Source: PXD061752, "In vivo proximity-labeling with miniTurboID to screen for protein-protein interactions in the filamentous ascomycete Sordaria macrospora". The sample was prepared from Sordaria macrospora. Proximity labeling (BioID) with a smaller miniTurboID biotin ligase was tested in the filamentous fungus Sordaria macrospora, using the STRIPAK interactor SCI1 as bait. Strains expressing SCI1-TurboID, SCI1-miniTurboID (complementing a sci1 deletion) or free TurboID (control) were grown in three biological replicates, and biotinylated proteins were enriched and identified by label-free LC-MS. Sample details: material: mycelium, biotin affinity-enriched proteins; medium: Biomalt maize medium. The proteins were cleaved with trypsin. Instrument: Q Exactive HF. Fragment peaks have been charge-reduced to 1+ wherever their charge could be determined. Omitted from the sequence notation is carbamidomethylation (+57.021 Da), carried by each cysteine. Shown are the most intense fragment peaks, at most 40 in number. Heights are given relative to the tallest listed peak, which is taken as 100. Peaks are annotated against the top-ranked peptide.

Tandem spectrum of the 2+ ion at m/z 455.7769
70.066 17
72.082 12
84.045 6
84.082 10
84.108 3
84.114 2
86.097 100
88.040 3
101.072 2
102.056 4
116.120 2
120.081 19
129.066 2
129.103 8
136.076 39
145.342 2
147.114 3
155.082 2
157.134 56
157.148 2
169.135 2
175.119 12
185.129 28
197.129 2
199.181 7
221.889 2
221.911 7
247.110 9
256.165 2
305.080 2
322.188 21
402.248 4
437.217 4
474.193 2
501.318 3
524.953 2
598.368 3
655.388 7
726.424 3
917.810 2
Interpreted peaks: [(70.07, "immonium P"), (72.08, "immonium V"), (84.05, "immonium Q-NH3"), (86.10, "immonium L/I"), (101.07, "immonium Q"), (129.07, "int AG"), (155.08, "int GP"), (157.13, "a2"), (169.14, "int PV-CO"), (175.12, "y1"), (185.13, "b2"), (197.13, "int PV"), (256.17, "b3"), (402.25, "y3"), (501.32, "y4"), (598.37, "y5"), (655.39, "y6"), (726.42, "y7")]
Potential peptides:
#1 ALAGPVVQR [99%]
Modified residues: none
Formula: C40H71N13O11
Theoretical neutral mass: 909.5396 Da
Share of listed intensity explained: 63%
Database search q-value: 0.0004
From protein: Heat shock protein Hsp88 (SMACR_01721, A0A8S8ZYJ1)
Observed mass: 909.539 Da